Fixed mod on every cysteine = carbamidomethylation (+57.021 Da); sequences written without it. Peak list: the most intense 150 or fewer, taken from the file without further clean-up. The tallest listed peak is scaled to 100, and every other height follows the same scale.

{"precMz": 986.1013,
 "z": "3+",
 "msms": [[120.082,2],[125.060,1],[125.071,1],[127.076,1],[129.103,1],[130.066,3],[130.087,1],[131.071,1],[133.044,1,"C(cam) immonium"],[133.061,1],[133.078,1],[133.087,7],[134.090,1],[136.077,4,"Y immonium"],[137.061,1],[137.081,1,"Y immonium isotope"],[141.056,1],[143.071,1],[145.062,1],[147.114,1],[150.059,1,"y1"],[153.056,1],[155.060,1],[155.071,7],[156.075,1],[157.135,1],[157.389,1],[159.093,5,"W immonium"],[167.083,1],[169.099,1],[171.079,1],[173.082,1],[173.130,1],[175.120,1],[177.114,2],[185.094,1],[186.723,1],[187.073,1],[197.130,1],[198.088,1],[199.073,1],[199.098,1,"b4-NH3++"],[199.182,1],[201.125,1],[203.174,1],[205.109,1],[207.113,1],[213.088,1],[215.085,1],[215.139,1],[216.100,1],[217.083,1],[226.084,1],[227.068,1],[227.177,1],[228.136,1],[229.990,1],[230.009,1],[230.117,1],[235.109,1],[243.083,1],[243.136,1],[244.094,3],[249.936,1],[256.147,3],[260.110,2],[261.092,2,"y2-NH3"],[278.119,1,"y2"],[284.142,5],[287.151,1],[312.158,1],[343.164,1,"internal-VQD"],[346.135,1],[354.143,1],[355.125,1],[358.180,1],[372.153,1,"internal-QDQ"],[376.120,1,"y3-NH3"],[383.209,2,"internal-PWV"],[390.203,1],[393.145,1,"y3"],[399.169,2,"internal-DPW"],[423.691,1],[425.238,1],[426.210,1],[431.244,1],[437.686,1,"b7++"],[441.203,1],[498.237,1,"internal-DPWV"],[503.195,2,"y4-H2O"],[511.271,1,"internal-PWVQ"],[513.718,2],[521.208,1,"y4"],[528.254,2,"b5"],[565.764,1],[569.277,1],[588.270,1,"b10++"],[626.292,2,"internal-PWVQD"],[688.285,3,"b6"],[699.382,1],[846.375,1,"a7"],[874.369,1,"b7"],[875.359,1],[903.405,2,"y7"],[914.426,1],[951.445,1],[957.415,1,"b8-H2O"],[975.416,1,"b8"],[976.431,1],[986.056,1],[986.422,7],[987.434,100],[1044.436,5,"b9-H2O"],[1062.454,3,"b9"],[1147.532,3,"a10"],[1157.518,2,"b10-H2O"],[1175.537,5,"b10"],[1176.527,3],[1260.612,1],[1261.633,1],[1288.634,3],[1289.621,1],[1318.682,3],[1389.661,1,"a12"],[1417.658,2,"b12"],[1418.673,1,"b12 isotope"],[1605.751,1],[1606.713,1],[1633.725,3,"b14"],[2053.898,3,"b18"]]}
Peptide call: RDAANCWTSLLESEYAADPWVQDQM [confident, 99%]
Modified residues: only the fixed ones | Formula: C127H186N34O44S2 | Precursor mass error: +0.6 ppm | Share of listed intensity explained: 25% | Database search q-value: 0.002 | Protein match: NudC domain-containing protein 2 (NUDCD2, Q8WVJ2) | Cleavage: one end was not made by the enzyme

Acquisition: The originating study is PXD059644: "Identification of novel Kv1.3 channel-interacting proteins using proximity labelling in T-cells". The sample was sourced from Homo sapiens. Experimental condition: strain: Jurkat clone E6-1; material: cells; medium: RPMI-1640 with 10% FBS. The enzyme used for digestion was trypsin. The mass spectrometer was Q Exactive. Charge deconvolution was applied to those fragments whose charge was readable.